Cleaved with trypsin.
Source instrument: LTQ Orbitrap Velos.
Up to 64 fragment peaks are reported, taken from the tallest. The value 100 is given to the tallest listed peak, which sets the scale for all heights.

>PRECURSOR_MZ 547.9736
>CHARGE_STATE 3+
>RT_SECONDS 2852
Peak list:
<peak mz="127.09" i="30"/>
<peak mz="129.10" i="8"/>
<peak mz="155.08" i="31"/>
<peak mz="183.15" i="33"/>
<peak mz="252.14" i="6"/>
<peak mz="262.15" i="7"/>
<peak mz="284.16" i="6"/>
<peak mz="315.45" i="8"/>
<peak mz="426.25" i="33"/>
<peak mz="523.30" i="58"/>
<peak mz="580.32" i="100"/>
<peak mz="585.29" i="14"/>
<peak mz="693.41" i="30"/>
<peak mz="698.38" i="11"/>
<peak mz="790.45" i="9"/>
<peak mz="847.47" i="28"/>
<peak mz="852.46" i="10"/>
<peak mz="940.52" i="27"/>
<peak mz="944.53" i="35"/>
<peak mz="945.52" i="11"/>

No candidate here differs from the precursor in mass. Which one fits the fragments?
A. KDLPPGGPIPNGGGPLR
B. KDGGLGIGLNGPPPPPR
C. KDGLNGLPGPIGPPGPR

Option C: KDGLNGLPGPIGPPGPR.

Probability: 99%
Peak assignments:
127.09,internal PG-CO
155.08,internal PG
252.14,internal PGP
262.15,y5++
426.25,y4
523.30,y5
580.32,y6
585.29,b6
693.41,y7
698.38,b7
790.45,y8
847.47,y9
852.46,b9
944.53,y10